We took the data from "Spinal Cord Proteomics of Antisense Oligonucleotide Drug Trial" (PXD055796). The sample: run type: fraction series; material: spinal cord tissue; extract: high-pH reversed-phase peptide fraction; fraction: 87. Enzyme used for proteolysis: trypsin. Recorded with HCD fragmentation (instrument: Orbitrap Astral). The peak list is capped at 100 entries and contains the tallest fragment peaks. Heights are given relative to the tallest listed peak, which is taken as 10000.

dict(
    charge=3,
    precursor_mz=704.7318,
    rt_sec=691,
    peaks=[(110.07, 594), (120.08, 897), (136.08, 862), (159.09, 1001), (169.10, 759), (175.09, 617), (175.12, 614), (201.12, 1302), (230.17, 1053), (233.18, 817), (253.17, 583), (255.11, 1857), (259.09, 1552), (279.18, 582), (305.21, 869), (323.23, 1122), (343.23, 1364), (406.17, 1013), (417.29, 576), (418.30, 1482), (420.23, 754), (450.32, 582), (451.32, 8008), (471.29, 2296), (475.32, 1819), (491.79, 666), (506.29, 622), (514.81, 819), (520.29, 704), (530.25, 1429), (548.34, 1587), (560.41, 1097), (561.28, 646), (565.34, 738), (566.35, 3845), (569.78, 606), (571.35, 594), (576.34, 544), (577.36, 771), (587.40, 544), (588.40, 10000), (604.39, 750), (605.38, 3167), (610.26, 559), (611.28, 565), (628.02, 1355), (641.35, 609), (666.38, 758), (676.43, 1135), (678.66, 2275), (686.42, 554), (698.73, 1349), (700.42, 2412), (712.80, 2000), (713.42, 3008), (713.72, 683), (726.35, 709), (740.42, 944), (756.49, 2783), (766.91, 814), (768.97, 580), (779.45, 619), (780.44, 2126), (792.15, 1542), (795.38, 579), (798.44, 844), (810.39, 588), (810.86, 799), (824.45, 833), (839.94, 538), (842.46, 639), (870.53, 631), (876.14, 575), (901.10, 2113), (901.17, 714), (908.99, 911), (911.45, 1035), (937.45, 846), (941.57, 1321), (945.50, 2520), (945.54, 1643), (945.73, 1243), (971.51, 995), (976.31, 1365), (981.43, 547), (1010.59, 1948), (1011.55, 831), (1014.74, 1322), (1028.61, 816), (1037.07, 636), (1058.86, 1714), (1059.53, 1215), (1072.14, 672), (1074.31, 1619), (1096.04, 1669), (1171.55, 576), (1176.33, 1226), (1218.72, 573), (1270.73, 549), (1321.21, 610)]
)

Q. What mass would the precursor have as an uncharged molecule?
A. 2111.174 Da, found by subtracting 1.00728 from the m/z and multiplying the difference by 3.

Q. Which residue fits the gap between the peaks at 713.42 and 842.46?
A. Gap: 129.04 | Match: glutamate (E) | Residue mass: 129.04

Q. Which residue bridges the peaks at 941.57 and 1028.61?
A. Subtraction gives 87.04, which matches the residue mass of serine (S) (87.03).

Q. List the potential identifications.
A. (tmtpro)-IGLPANASLEEFDK(tmtpro) - high

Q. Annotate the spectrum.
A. immonium F 120.08, intact tag 305.21, b1 418.30, y1 451.32, b2 475.32, y2-H2O 548.34, a3 560.41, y2 566.35, b3 588.40, precursor-H2O+++ 698.73, y3 713.42, b5 756.49, y4-H2O 824.45, y4 842.46, b6 870.53, b7 941.57, y5 971.51, b8-H2O 1010.59, b8 1028.61, b10 1270.73

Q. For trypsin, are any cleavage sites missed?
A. No.

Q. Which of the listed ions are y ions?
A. y1, y2, y3, y4 and y5.

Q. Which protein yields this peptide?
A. CCA tRNA nucleotidyltransferase 1, mitochondrial (TRNT1, Q96Q11), residues 267 to 280.